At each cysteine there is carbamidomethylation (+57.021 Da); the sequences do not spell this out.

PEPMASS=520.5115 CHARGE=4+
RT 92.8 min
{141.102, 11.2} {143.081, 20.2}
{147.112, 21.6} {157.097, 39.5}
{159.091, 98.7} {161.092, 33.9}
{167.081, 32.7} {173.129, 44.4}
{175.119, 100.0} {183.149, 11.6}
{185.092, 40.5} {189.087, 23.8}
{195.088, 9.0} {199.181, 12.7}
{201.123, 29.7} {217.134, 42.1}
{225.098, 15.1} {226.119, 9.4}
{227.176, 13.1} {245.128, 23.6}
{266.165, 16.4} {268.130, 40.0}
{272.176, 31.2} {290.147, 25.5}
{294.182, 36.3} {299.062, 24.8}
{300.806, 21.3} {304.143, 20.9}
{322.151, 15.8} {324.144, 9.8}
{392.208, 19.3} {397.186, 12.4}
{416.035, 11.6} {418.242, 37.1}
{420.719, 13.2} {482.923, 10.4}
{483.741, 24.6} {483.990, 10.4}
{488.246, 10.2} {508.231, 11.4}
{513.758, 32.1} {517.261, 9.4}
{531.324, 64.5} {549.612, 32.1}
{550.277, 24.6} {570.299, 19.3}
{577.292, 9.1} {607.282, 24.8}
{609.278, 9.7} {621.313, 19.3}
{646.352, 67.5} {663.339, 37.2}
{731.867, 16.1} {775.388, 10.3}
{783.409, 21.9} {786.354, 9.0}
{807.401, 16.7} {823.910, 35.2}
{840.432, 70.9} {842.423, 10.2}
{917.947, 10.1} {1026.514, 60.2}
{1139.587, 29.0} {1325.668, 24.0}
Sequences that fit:
1) FPSTPSHWLWGHDLKDR [99%]
Modified residues: none; Formula: C97H135N27O25; Backbone bonds with an ion: 15 of 16
Explained peaks: 157.10 = internal PS-CO, 159.09 = Imm-W, 161.09 = internal ST-CO, 167.08 = internal PS-H2O, 175.12 = y1, 185.09 = internal PS, 189.09 = internal ST, 195.09 = internal GH, 217.13 = a2, 225.10 = internal SH, 245.13 = b2, 266.17 = y4^2+, 290.15 = y2, 322.15 = internal PSH, 324.14 = internal HW, 392.21 = y6^2+, 418.24 = y3, 420.72 = y7^2+, 483.74 = y16^4+, 483.99 = y16^4+ 13C, 488.25 = y11^3+, 508.23 = internal PSHW, 513.76 = y8^2+, 517.26 = y12^3+, 531.32 = y4, 549.61 = y13^3+, 570.30 = y9^2+, 607.28 = internal PSTPSH, 621.31 = internal PSHWL, 646.35 = y5, 663.34 = y10^2+, 731.87 = y11^2+, 775.39 = y12^2+, 783.41 = y6, 823.91 = y13^2+, 840.43 = y7, 917.95 = y15^2+, 1026.51 = y8, 1139.59 = y9, 1325.67 = y10

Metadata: Sample origin: Rattus norvegicus. Digestion of the proteins employed trypsin. Acquisition: HCD on Q Exactive.